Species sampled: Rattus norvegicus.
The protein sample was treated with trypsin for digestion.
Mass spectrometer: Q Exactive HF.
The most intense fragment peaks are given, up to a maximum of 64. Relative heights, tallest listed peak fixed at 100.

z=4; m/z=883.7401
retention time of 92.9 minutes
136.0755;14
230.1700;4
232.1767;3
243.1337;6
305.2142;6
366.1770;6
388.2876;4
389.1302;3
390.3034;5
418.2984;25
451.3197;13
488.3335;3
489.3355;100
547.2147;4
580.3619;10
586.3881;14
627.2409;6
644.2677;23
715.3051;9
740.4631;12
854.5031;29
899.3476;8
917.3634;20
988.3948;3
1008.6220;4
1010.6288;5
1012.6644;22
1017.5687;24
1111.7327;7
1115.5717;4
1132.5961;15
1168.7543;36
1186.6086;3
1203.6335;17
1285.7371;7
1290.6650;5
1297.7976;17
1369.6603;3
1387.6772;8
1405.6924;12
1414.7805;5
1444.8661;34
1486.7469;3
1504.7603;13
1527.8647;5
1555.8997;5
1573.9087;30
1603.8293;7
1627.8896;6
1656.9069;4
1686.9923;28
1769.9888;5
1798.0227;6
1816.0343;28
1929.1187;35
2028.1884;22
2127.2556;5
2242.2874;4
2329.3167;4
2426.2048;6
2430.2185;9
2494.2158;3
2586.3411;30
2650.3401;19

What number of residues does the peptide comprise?
A total of 24 residues.

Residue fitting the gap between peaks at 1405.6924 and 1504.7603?
Observed 99.0679, residue mass 99.0684, matched to valine (V).

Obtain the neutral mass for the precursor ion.
3530.931 Da, obtained as 4 × (m/z − 1.00728).

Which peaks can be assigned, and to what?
{"136.0755": "imm(Y)", "243.1337": "LE internal", "305.2142": "whole tag", "366.1770": "PPGN internal", "389.1302": "DASD internal", "390.3034": "a1+", "418.2984": "b1+", "451.3197": "y1+", "489.3355": "b2+", "547.2147": "PGNYD internal", "580.3619": "y2+", "586.3881": "b3+", "644.2677": "PPGNYD internal", "740.4631": "b5+", "854.5031": "b6+", "1012.6644": "y3+", "1017.5687": "b7+", "1111.7327": "y4+", "1115.5717": "b8-NH3+", "1132.5961": "b8+", "1168.7543": "y5+", "1186.6086": "b9-NH3+", "1203.6335": "b9+", "1290.6650": "b10+", "1297.7976": "y6+", "1387.6772": "b11-H2O+", "1405.6924": "b11+", "1444.8661": "y7+", "1486.7469": "b12-H2O+", "1504.7603": "b12+", "1555.8997": "y8-H2O+", "1573.9087": "y8+", "1603.8293": "b13+", "1686.9923": "y9+", "1798.0227": "y10-H2O+", "1816.0343": "y10+", "1929.1187": "y11+", "2028.1884": "y12+", "2127.2556": "y13+", "2242.2874": "y14+", "2329.3167": "y15+"}

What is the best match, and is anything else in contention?
[TMTpro]-IAPPGNYDASDVVLELEFEGVK[TMTpro]EK[TMTpro]
Estimated confidence: 99%

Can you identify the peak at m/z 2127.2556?
At m/z 2127.2556: y13+, corresponding to the last 13 residues (VVLELEFEGVKEK), charge 1+.